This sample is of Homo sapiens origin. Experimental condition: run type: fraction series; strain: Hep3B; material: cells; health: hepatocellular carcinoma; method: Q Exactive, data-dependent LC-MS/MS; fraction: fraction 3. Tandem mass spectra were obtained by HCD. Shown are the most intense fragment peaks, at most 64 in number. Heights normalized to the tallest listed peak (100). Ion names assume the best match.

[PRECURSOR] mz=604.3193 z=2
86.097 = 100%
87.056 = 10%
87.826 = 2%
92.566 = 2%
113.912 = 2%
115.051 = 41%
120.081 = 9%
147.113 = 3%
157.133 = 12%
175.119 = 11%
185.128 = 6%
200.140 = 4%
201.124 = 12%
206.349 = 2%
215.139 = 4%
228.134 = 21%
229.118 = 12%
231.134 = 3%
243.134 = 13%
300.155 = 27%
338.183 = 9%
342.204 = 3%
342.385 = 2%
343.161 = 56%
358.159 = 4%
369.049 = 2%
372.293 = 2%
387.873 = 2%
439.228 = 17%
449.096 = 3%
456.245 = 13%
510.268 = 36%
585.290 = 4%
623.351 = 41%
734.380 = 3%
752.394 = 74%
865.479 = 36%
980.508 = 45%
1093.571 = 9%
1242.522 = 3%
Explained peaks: y1 175.12 | y2 338.18 | y3 439.23 | y4 510.27 | y5 623.35 | y6 752.39 | y7 865.48 | y8 980.51 | b1 115.05 | b2 228.13 | b3 343.16 | b4 456.25 | b5 585.29 | y6-H2O 734.38 | a1 87.06 | a2 200.14 | int. IA-CO 157.13 | int. IA 185.13 | int. LD-CO 201.12 | int. LE-CO 215.14 | int. LD 229.12 | int. LE 243.13 | int. LDL 342.20 | int. DLE 358.16 | imm. L/I 86.10
Peptide candidates:
  [Carbamyl]-ALDLEIATYR [uncertain]
  [Carbamyl]-ALDIEIATYR [uncertain]